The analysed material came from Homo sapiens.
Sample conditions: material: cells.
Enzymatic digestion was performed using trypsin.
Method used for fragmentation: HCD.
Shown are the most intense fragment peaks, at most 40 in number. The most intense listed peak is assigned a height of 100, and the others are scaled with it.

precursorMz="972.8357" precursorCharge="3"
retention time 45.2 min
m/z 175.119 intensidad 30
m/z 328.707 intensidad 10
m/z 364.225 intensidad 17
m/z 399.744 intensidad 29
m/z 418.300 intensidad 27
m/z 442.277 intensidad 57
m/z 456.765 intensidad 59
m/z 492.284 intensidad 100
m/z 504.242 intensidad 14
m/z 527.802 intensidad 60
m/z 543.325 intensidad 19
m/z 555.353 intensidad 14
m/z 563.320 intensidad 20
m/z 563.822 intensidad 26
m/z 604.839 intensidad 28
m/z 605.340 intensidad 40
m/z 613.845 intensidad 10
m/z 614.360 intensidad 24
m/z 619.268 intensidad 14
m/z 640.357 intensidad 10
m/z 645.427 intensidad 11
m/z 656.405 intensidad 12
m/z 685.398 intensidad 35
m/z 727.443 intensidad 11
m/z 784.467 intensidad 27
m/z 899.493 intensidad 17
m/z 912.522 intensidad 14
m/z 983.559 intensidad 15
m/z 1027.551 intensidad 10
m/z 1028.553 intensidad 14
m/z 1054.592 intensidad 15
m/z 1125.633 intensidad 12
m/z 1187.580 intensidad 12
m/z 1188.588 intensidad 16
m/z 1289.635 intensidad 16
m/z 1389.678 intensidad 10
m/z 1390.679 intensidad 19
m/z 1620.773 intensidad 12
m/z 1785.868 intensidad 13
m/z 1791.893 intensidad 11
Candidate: (+304.21)-LHTAANAAATATETTC(+57.02)QDVAATPVAR
Conf.: 99%
Other possibilities: none close
PTMs: a TMTpro tag on the N-terminus and carbamidomethylation on C16 | Chemical formula: C115[13C]7H203N35[15N]2O43S | Theoretical neutral mass: 2915.4732 Da | Explained intensity: 86% | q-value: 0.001 | Protein match: Large ribosomal subunit protein mL65 (MRPS30, Q9NP92) | Protein positions: 18-43 | Organism: Homo sapiens | Measured neutral mass: 2915.485 Da | Peptide ends: one end was not made by the enzyme | Residues the ladder does not order: A11-E13, P23-A25
Peak labels: 175.12 (y1), 328.71 (b3^2), 364.23 (b4^2), 399.74 (b5^2), 418.30 (b1), 442.28 (y4), 456.77 (b6^2), 492.28 (b7^2), 527.80 (b8^2), 543.33 (y5), 555.35 (b2), 563.32 (b9^2), 563.82 (b9^2 13C), 604.84 (b10-18^2), 605.34 (b10-18^2 13C), 613.85 (b10^2), 614.36 (y6), 640.36 (b11-18^2), 656.41 (b3), 685.40 (y7), 727.44 (b4), 784.47 (y8), 899.49 (y9), 912.52 (b6), 983.56 (b7), 1027.55 (y10), 1054.59 (b8), 1125.63 (b9), 1187.58 (y11), 1188.59 (y11 13C), 1389.68 (y13)